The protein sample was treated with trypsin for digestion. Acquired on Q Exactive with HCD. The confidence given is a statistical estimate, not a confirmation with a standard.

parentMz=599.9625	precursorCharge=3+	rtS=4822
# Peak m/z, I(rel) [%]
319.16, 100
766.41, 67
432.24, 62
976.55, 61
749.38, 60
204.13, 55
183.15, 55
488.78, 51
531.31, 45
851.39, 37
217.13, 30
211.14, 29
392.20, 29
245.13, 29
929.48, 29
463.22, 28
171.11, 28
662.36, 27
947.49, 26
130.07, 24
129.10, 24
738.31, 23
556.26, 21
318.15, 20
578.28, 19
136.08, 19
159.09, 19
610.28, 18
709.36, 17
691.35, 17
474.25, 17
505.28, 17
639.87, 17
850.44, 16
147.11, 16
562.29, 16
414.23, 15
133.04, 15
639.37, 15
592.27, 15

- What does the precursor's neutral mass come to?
  A neutral mass of 1796.866 Da follows from (m/z − 1.00728) × 3.

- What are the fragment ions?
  {"y(1)": 147.11, "y(2)": 204.13, "y(3)": 319.16, "y(4)": 432.24, "y(5)": 531.31, "y(6)": 662.36, "y(7)": 749.38, "y(8)": 850.44, "y(9)": 947.49, "y(9)(2+)": 474.25, "b(2)": 211.14, "b(4)": 505.28, "b(5)": 691.35, "b(6)": 851.39, "y(1)-H2O": 129.10, "y(4)-H2O": 414.23, "y(9)-H2O": 929.48, "a(2)": 183.15, "internal PF-CO": 217.13, "internal PF": 245.13, "internal SMV": 318.15, "internal PFF": 392.20, "internal PFFW": 578.28, "internal PFFWC[+57.0215]": 738.31, "immonium C(cam)": 133.04, "immonium W": 159.09}

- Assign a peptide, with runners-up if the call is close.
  {"IPFFWC[+57.0215]PTSMVIN[+0.9840]GK": "99%"}

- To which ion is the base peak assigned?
  The ion y(3) gives the peak at m/z 319.16; it corresponds to the last 3 residues (NGK), charge 1+.

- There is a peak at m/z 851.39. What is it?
  What appears at m/z 851.39 is b(6), namely the first 6 residues (IPFFWC), charge 1+.

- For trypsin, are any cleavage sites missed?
  No site was missed.

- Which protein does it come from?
  Trans-1,2-dihydrobenzene-1,2-diol dehydrogenase (PSYICH_LOCUS4886, A0A9P0CIA7), residues 249 to 263.